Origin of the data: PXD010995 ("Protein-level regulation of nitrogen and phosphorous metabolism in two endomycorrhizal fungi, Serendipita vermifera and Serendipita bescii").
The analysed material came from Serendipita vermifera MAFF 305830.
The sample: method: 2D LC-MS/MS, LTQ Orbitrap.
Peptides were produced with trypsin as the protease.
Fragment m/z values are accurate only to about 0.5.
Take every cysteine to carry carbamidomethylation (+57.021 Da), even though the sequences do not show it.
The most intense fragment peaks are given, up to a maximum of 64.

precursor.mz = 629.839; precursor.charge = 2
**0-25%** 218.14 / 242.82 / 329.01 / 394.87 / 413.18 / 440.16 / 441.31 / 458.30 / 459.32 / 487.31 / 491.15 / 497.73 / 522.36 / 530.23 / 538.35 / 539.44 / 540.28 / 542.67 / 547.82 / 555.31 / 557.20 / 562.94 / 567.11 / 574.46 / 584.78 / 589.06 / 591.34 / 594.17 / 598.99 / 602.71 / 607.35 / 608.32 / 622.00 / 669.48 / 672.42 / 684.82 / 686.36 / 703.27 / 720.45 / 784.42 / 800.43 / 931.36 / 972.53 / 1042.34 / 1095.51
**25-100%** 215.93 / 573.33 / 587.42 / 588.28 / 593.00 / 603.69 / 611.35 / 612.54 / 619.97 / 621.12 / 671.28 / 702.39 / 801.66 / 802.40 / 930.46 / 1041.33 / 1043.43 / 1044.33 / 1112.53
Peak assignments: y2 +AK at 218.14, y4 +QL at 459.32, y5 +N at 573.33, y6 +E at 702.39, y7 +V at 801.66, y8 +E at 930.46, y9 +L at 1043.43, y9++ at 522.36, b2 +SQ at 215.93, b3 +L at 329.01, b4 +E at 458.30, b5 +V at 557.20, b6 +E at 686.36, b7 +N at 800.43, b9 +QL at 1041.33, b10 +A at 1112.53, y5-H2O at 555.31, y7-NH3 at 784.42, b4-H2O at 440.16, b10-NH3 at 1095.51, y5 isotope at 574.46, y6 isotope at 703.27, y8 isotope at 931.36, b9 isotope at 1042.34, y9 isotope at 1044.33
Top candidate: SQLEVENQLAK
ID confidence: 99%
Modified residues: none | Formula: C53H91N15O20 | Calculated monoisotopic mass: 1257.6565 Da | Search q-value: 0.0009 | Measured neutral mass: 1257.663 Da | Residues whose order the peaks leave open: S1-Q2, Q8-L9